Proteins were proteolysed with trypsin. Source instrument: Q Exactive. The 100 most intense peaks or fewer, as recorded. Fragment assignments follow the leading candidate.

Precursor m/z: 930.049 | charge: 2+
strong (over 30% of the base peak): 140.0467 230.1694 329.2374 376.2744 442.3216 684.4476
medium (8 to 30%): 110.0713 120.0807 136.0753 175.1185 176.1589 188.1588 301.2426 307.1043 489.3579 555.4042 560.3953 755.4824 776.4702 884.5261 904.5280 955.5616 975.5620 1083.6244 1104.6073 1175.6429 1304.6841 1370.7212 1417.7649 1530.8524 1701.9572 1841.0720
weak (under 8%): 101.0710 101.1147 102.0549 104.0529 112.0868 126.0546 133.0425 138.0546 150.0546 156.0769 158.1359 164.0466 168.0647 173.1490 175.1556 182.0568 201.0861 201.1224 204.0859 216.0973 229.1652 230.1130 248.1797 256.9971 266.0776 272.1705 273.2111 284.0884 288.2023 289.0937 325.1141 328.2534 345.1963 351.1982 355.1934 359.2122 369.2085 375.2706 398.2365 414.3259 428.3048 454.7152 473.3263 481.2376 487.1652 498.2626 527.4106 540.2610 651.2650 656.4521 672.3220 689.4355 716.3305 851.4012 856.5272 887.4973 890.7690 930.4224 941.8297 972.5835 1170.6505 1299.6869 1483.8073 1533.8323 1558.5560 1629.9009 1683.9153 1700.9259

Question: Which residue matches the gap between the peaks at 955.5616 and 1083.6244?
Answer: Between the peaks lies a gap of 128.0628, matching glutamine (Q), for which the residue mass is 128.0586.

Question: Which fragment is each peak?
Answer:
mz,ion
101.0710,imm Q
102.0549,imm E
201.0861,internal-EA
216.0973,internal-QS
230.1694,tag ion
301.2426,a1
329.2374,b1
376.2744,y1
414.3259,a2
442.3216,b2
489.3579,y2
527.4106,a3
555.4042,b3
560.3953,y3
656.4521,a4
684.4476,b4
689.4355,y4
755.4824,b5
776.4702,y5
856.5272,a6
884.5261,b6
887.4973,y6-17
904.5280,y6
955.5616,b7
975.5620,y7
1083.6244,b8
1104.6073,y8
1170.6505,b9
1175.6429,y9
1299.6869,b10
1304.6841,y10
1370.7212,b11
1417.7649,y11
1483.8073,b12
1530.8524,y12

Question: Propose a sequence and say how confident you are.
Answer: [+229.1629]-VILEAEAQSEAIK[+229.1629]
Estimated confidence: almost certain

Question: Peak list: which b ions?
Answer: b1, b2, b3, b4, b5, b6, b7, b8, b9, b10, b11 and b12.

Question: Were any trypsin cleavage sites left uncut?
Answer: No site was missed.

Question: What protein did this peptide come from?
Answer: Band 7 domain-containing protein (NEMVEDRAFT_v1g160746, A7RMZ4), residues 307 to 319.

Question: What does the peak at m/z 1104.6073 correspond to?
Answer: The annotation at m/z 1104.6073 is y8, which stands for the last 8 residues (EAQSEAIK), charge 1+.